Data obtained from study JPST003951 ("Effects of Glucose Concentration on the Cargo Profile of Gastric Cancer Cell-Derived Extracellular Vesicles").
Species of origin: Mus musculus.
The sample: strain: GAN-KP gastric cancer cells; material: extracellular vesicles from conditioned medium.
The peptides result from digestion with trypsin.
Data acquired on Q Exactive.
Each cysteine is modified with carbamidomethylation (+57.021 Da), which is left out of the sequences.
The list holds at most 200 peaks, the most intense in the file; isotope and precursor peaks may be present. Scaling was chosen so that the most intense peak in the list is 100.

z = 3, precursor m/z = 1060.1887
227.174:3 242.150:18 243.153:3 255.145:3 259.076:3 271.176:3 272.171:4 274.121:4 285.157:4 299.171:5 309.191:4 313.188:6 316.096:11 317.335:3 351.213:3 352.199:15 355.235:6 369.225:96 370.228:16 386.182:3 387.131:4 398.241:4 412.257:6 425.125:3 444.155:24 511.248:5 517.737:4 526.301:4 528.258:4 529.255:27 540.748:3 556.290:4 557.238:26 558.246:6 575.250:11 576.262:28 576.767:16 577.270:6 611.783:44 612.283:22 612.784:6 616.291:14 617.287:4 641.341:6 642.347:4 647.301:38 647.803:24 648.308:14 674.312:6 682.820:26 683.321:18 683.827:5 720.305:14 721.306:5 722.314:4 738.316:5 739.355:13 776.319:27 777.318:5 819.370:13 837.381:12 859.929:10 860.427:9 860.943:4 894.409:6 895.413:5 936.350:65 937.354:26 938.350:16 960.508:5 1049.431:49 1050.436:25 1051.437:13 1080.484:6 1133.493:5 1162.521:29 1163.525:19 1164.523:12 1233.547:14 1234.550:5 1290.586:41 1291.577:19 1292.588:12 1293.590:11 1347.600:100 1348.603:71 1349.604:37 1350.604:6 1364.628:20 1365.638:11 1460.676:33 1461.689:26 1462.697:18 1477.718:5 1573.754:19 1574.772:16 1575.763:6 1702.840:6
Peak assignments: 227.174: internal LL, 242.150: internal LQ, 243.153: internal LQ isotope, 255.145: y2-NH3, 259.076: b2-H2O, 272.171: y2, 274.121: internal LC, 285.157: internal AAAA, 299.171: internal GAGL, 313.188: internal ALQ, 316.096: b3-H2O, 351.213: y3-H2O, 352.199: y3-NH3, 355.235: internal LQL, 369.225: y3, 370.228: y3 isotope, 386.182: internal GWAA, 387.131: b4-H2O, 412.257: internal QLLG, 444.155: b5-H2O, 511.248: y4-H2O, 529.255: y4, 557.238: b6-H2O, 558.246: b6-H2O isotope, 575.250: b6, 616.291: y5, 674.312: y12^2+, 720.305: b7-H2O, 721.306: b7-H2O isotope, 722.314: b7-H2O 2nd isotope, 738.316: b7, 776.319: y6, 777.318: y6 isotope, 819.370: b8-H2O, 837.381: b8, 894.409: b9, 895.413: b9 isotope, 936.350: y7, 937.354: y7 isotope, 938.350: y7 2nd isotope, 1049.431: y8, 1050.436: y8 isotope, 1051.437: y8 2nd isotope, 1080.484: b10, 1133.493: b11-H2O, 1162.521: y9, 1163.525: y9 isotope, 1164.523: y9 2nd isotope, 1233.547: y10, 1234.550: y10 isotope, 1290.586: y11, 1347.600: y12, 1348.603: y12 isotope, 1349.604: y12 2nd isotope, 1350.604: y12 3rd isotope, 1364.628: b14, 1365.638: b14 isotope, 1460.676: y13, 1461.689: y13 isotope, 1462.697: y13 2nd isotope, 1477.718: b15, 1573.754: y14
Peptide: EM(ox)GAGLYVGWAAAALQLLGGALLCCSCPPR
Confidence in the match: 99%
Backbone bonds with an ion: 20 of 29 | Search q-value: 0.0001 | From protein: Claudin-3 (Cldn3, Q9Z0G9)